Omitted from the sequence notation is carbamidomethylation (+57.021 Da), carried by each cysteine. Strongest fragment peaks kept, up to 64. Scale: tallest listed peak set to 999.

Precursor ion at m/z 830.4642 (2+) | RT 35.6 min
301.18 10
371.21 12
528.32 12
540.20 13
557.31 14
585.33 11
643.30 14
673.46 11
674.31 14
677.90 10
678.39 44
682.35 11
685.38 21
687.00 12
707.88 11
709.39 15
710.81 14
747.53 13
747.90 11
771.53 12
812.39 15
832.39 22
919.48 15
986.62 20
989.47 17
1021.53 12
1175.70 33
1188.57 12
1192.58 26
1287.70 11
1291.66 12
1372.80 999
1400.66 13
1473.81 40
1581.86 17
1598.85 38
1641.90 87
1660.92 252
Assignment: WTPTTSNTVSLVLLK [unlikely]
Precursor neutral mass: 1658.914 Da
Peak identities:
m/z 1372.80: y13
m/z 678.39: y13-NH3++
m/z 1473.81: y14
m/z 986.62: y9
m/z 674.31: b6
m/z 528.32: y10-H2O++
m/z 1188.57: b11
m/z 771.53: y7
m/z 677.90: y13-H2O++

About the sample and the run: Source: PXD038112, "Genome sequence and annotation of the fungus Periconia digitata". The sample comes from Periconia digitata. Experimental condition: strain: Y3 (CNCM I-4278); material: mycelium. Digested with trypsin. MS/MS acquired on timsTOF Pro.